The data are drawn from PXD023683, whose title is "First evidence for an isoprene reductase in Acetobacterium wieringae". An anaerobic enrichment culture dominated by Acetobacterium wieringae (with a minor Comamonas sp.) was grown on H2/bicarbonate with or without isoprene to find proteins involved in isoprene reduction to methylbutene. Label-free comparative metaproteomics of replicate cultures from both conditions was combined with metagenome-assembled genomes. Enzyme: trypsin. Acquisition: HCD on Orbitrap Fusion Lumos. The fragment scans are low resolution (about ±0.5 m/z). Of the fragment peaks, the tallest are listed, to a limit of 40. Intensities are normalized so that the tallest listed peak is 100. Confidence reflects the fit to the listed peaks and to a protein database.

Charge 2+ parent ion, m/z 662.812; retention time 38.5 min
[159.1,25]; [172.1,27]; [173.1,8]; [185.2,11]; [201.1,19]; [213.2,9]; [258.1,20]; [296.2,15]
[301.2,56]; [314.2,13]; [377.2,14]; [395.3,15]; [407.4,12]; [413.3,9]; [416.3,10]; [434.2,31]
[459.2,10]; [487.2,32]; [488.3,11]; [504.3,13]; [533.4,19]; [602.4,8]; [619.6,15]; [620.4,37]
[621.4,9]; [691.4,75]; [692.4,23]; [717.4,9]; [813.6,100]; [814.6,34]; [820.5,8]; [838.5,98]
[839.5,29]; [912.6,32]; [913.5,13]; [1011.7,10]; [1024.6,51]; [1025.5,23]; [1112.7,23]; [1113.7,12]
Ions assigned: immonium W at 159.1 | b2 at 172.1 | y2-H2O at 258.1 | b3 at 301.2 | y3 at 377.2 | y4-H2O at 416.3 | y4 at 434.2 | a4 at 459.2 | b4 at 487.2 | b4 M+1 at 488.3 | y5 at 533.4 | y6-H2O at 602.4 | y6 at 620.4 | y6 M+1 at 621.4 | y7 at 691.4 | y7 M+1 at 692.4 | y8-H2O at 820.5 | y8 at 838.5 | y8 M+1 at 839.5 | y9 at 1024.6 | y9 M+1 at 1025.5
Putative peptide: (carb)-GAEWFASVGTEK, probability 90%
Formula: C59H85N15O20 | Monoisotopic mass: 1323.6095 Da | Bonds covered: 8 of 11 | Precursor neutral mass: 1323.609 Da | Order not shown by the fragments: G1-A2, T10-K12